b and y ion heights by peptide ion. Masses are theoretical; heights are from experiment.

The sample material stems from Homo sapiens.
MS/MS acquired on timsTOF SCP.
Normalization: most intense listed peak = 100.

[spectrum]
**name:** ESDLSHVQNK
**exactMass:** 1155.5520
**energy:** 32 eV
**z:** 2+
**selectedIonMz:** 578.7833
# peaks
(261.1557 61)[y2] (332.1088 100)[b3] (389.2143 67)[y3] (488.2827 72)[y4] (625.3416 36)[y5]
(669.2839 72)[b6] (712.3737 77)[y6] (768.3522 29)[b7] (896.4108 87)[b8] (1010.4537 50)[b9]

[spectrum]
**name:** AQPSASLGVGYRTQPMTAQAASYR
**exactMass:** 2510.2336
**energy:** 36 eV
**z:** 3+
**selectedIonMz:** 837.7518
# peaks
(200.1030 38)[b2] (297.1557 29)[b3] (384.1878 30)[b4] (455.2249 42)[b5] (496.2514 27)[y4]
(542.2569 53)[b6] (548.2662 47)[y10++] (567.2885 30)[y5] (594.3120 58)[b12++] (612.2955 46)[y11++]
(655.3409 32)[b7] (695.3471 14)[y6] (708.8651 51)[b14++] (712.3624 30)[b8] (766.3842 71)[y7]
(811.4308 18)[b9] (822.4016 50)[y14++] (850.9123 43)[y15++] (867.4319 26)[y8] (868.4523 30)[b10]
(928.9572 100)[y17++] (985.4993 24)[y18++] (998.4724 33)[y9] (1029.0153 57)[y19++] (1064.5338 42)[y20++]
(1095.5251 4)[y10] (1108.0498 44)[y21++] (1156.5763 80)[y22++] (1324.6315 14)[y12] (1643.7959 3)[y14]

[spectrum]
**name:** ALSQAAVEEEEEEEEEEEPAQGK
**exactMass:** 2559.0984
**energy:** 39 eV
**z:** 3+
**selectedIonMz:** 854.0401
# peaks
(315.1663 27)[y6++] (403.2299 100)[y4] (471.2562 61)[b5] (500.2827 69)[y5] (542.2933 35)[b6]
(629.3253 36)[y6] (641.3617 53)[b7] (758.3679 44)[y7] (770.4043 29)[b8] (887.4105 33)[y8]
(899.4469 50)[b9] (1016.4531 31)[y9] (1145.4957 45)[y10] (1157.5321 62)[b11] (1274.5383 47)[y11]

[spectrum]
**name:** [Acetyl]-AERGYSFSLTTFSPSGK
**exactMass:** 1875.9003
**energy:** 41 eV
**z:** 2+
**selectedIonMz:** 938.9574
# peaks
(388.2191 84)[y4] (475.2511 54)[y5] (706.3155 47)[b6] (723.3672 86)[y7] (824.4149 54)[y8]
(853.3839 100)[b7] (940.4159 48)[b8] (1024.5310 16)[y10] (1053.5000 17)[b9] (1171.5994 36)[y11]
(1255.5953 93)[b11] (1402.6638 38)[b12] (1489.6958 64)[b13]

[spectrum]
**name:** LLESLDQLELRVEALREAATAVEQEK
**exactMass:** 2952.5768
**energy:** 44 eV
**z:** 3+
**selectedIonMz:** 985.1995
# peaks
(404.2140 79)[y3] (533.2566 55)[y4] (556.3341 44)[b5] (632.3250 28)[y5] (671.3610 17)[b6]
(708.3781 100)[y13++] (861.9855 16)[b15++] (940.0360 91)[b16++] (1041.5463 39)[b9] (1142.1188 62)[y20++]

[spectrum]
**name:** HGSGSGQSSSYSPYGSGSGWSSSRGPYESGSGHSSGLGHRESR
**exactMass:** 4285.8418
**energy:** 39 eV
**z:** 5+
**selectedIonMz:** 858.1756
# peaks
(349.6463 75)[b8++] (426.1732 83)[b5] (436.6783 84)[b10++] (483.1946 52)[b6] (561.7260 79)[b12++]
(611.2532 52)[b7] (640.3162 43)[y12++] (683.8322 57)[y13++] (691.7840 100)[b14++] (698.2852 45)[b8]
(785.3173 63)[b9] (872.3493 59)[b10] (950.4382 14)[y18++] (1035.4126 35)[b11] (1085.5447 6)[y10]
(1122.4447 43)[b12]

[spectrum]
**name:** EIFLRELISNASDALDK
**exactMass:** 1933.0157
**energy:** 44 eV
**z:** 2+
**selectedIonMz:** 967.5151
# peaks
(243.1339 22)[b2] (262.1397 24)[y2] (375.2238 100)[y3] (390.2024 32)[b3] (446.2609 96)[y4]
(503.2864 25)[b4] (561.2878 22)[y5] (648.3199 24)[y6] (719.3570 42)[y7] (788.4301 16)[b6]
(833.4000 15)[y8] (901.5142 14)[b7] (920.4319 37)[y9] (1014.5983 54)[b8] (1033.5160 44)[y10]
(1101.6302 26)[b9] (1215.6732 7)[b10] (1286.7103 9)[b11] (1373.7423 12)[b12] (1488.7693 15)[b13]

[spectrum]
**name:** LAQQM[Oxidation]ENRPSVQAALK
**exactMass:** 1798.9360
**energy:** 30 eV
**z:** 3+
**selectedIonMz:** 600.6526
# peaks
(313.1870 96)[b3] (402.2711 31)[y4] (485.2956 75)[y9++] (494.2375 32)[b8++] (542.3171 38)[y10++]
(542.7639 12)[b9++] (588.2810 69)[b5] (606.8384 100)[y11++] (629.3981 23)[y6] (680.3561 55)[y12++]
(716.4301 36)[y7] (735.3619 47)[b13++] (744.3854 82)[y13++] (770.8805 43)[b14++] (808.4147 49)[y14++]
(813.4829 36)[y8] (827.4225 47)[b15++] (831.3665 20)[b7] (843.9332 80)[y15++]

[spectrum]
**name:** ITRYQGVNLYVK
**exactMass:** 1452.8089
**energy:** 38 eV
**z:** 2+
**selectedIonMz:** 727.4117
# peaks
(246.1812 100)[y2] (371.2401 80)[b3] (409.2445 83)[y3] (522.3286 51)[y4] (534.3035 85)[b4]
(636.3715 100)[y5] (662.3621 70)[b5] (719.3835 72)[b6] (735.4399 88)[y6] (792.4614 51)[y7]
(818.4519 72)[b7] (920.5200 39)[y8] (932.4948 93)[b8] (1045.5789 72)[b9] (1083.5834 52)[y9]
(1208.6422 69)[b10] (1307.7107 28)[b11]

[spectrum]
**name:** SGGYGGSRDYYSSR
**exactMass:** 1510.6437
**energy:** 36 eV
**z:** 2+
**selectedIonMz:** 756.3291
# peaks
(422.1670 77)[b5] (675.3097 79)[y5] (722.3217 75)[b8] (790.3366 52)[y6] (837.3486 100)[b9]
(946.4377 56)[y7] (1163.4752 30)[b11] (1310.5760 35)[y11] (1337.5393 33)[b13]

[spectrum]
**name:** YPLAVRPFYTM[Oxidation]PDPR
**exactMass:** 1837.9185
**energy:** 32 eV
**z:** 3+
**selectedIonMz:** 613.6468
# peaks
(261.1234 28)[b2] (272.1717 100)[y2] (374.2074 20)[b3] (445.2445 49)[b4] (484.2514 36)[y4]
(554.3029 68)[b9++] (631.2868 37)[y5] (697.8479 50)[y11++] (700.4141 34)[b6] (732.3345 31)[y6]
(733.3665 46)[y12++] (789.9085 47)[y13++] (797.4669 36)[b7] (838.4349 29)[y14++] (944.5353 34)[b8]

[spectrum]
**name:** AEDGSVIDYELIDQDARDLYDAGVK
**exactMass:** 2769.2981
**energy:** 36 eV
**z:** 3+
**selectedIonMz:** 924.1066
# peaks
(373.1354 87)[b4] (374.2398 48)[y4] (460.1674 92)[b5] (559.2358 90)[b6] (652.3301 41)[y6]
(672.3199 77)[b7] (675.8361 80)[y12++] (733.3495 49)[y13++] (787.3469 59)[b8] (910.9549 74)[y16++]
(992.4866 100)[y17++] (1050.0000 88)[y18++] (1106.5420 62)[y19++] (1107.5793 41)[y10] (1156.0763 83)[y20++]
(1285.6165 64)[y23++]

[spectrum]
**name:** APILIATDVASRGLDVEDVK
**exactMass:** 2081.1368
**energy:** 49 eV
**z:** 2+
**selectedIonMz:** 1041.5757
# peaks
(395.2653 89)[b4] (490.2508 70)[y4] (508.3493 100)[b5] (579.3865 72)[b6] (589.3192 50)[y5]
(704.3461 82)[y6] (795.4611 38)[b8] (1117.5848 61)[y10] (1402.7173 61)[y13]

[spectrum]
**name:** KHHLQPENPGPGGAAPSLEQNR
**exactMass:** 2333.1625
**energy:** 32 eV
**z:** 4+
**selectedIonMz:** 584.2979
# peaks
(289.1619 38)[y2] (330.1772 68)[y5++] (403.2201 33)[b3] (417.2205 40)[y3] (422.2196 83)[y7++]
(435.7327 77)[b7++] (457.7382 40)[y8++] (492.7541 63)[b8++] (493.2567 78)[y9++] (516.3041 44)[b4]
(546.2631 43)[y4] (550.2782 35)[y11++] (569.7913 55)[b10++] (627.3153 56)[y13++] (644.3627 100)[b5]
(646.8284 29)[b12++] (659.3471 26)[y5] (675.3391 42)[b13++] (675.8417 55)[y14++] (710.8577 45)[b14++]
(741.4155 48)[b6] (746.3762 69)[b15++] (746.3792 89)[y6] (794.9026 54)[b16++] (838.4186 48)[b17++]
(843.4319 35)[y7] (870.4581 46)[b7] (914.4690 40)[y8] (984.5010 22)[b8] (985.5062 23)[y9]
(1042.5276 21)[y10] (1138.5752 26)[b10]